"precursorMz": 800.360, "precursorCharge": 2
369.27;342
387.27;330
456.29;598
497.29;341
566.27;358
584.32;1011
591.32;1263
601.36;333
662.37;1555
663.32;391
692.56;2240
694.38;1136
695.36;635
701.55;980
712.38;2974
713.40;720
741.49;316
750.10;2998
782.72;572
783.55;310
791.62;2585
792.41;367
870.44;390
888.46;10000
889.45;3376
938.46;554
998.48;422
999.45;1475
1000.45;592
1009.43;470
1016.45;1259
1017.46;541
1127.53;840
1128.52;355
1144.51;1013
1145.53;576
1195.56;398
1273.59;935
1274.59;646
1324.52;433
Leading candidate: TPQEQQPEAGEEEK (prob. 99%)
Formula: C65H102N18O29 | Calculated mass: 1598.7060 Da | Matched intensity: 92% | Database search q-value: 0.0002 | Neutral mass: 1598.705 Da
Fragment assignments: 456.29 -> b4, 566.27 -> b5-18, 584.32 -> b5, 591.32 -> y5, 662.37 -> y6, 663.32 -> y6 iso1, 692.56 -> y12-18^2, 694.38 -> b6-18, 701.55 -> y12^2, 712.38 -> b6, 713.40 -> b6 iso1, 750.10 -> y13^2, 791.62 -> p-18^2, 870.44 -> y8-18, 888.46 -> y8, 889.45 -> y8 iso1, 938.46 -> b8, 998.48 -> y9-18, 999.45 -> y9-17, 1000.45 -> y9-17 iso1, 1009.43 -> b9, 1016.45 -> y9, 1017.46 -> y9 iso1, 1127.53 -> y10-17, 1128.52 -> y10-17 iso1, 1144.51 -> y10, 1145.53 -> y10 iso1, 1195.56 -> b11, 1273.59 -> y11, 1274.59 -> y11 iso1, 1324.52 -> b12

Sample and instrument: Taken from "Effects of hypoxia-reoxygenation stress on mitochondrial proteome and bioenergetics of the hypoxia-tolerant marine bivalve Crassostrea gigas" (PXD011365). Origin (species): Magallana gigas. Sample conditions: material: gill mitochondria; extract: phosphoprotein-enriched mitochondrial proteins. Enzymatic digestion was performed using trypsin. Low-resolution MS/MS; allow 0.5 m/z on fragment masses.